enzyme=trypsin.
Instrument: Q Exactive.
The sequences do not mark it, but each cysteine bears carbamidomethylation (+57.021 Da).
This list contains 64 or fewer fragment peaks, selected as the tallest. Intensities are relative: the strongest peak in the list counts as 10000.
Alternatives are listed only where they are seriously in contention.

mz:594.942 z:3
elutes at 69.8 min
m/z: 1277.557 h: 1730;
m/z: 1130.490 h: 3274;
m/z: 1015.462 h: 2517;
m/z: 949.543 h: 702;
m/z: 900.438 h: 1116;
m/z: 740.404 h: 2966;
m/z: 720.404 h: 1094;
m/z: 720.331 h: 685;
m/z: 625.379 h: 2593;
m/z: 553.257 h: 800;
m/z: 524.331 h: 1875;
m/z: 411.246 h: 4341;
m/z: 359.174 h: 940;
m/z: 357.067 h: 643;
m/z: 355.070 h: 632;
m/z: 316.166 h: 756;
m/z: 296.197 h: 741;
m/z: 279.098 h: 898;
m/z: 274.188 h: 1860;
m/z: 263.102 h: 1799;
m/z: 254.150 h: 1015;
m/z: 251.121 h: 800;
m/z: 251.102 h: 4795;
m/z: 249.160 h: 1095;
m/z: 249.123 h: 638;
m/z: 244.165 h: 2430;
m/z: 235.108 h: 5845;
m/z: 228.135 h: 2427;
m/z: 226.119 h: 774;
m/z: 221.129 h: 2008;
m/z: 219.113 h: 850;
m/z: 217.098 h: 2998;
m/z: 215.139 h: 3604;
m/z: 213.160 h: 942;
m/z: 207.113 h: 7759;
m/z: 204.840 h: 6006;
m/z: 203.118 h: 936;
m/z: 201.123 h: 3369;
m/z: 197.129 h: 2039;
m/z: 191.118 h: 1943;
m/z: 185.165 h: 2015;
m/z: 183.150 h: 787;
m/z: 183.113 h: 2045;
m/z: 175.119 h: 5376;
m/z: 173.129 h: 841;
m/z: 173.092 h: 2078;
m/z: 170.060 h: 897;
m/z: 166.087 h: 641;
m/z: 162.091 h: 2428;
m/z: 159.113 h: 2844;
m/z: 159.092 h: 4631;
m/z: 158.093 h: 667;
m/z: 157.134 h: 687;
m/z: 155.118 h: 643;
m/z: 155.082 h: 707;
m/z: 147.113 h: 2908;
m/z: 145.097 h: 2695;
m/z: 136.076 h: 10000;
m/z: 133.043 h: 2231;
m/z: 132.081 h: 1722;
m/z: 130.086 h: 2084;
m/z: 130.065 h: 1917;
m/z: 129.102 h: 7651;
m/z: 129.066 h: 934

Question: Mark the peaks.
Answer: {"175.119": "y1", "274.188": "y2", "411.246": "y3", "524.331": "y4", "625.379": "y5", "740.404": "y6", "900.438": "y7", "1015.462": "y8", "1130.490": "y9", "1277.557": "y10", "235.108": "b2", "158.093": "y1-NH3", "217.098": "b2-H2O", "316.166": "b3-H2O", "207.113": "a2", "133.043": "Imm-C(cam)"}

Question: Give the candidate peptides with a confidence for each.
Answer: FSVTAFDDCDTIHVR
How sure: firm, 99%

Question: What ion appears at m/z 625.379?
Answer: The ion at m/z 625.379 is y5, corresponding to the last 5 residues (TIHVR), charge 1+.

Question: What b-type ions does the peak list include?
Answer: b2.